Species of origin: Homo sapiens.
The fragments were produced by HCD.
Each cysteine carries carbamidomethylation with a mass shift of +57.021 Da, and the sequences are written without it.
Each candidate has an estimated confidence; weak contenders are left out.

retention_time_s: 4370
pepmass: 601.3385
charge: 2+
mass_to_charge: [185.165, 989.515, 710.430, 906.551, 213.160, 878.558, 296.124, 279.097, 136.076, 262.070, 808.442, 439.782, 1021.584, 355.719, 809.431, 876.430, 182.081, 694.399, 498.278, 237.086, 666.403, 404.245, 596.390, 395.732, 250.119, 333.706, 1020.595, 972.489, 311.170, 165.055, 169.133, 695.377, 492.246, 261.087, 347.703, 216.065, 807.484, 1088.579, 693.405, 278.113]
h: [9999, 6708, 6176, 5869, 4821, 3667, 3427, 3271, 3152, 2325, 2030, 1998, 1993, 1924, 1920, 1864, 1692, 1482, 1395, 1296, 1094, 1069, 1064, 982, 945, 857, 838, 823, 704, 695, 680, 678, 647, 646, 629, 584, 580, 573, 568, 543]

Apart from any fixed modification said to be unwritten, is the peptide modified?
Negative.

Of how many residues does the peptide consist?
A total of 10 residues.

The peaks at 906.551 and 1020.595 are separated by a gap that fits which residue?
Measured gap 114.044 versus residue mass 114.043: a match to asparagine (N).

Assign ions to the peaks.
182.081 -> y1; 296.124 -> y2; 492.246 -> y4; 876.430 -> y7; 989.515 -> y8; 1088.579 -> y9; 213.160 -> b2; 596.390 -> b5; 710.430 -> b6; 355.719 -> b6++; 807.484 -> b7; 404.245 -> b7++; 906.551 -> b8; 1020.595 -> b9; 278.113 -> y2-H2O; 279.097 -> y2-NH3; 972.489 -> y8-NH3; 693.405 -> b6-NH3; 395.732 -> b7-NH3++; 185.165 -> a2; 878.558 -> a8; 311.170 -> int. NPV; 498.278 -> int. LNRN; 136.076 -> imm. Y

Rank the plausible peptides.
LVLNRNPVNY
ID confidence: 99%

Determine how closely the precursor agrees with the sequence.
m/z calculated: 601.3380. Resulting error: +0.8 ppm.

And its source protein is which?
Catalase (CAT, P04040), residues 316 to 325.

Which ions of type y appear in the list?
y1, y2, y4, y7, y8 and y9.

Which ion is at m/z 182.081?
At m/z 182.081: y1, corresponding to the last residue (Y), charge 1+.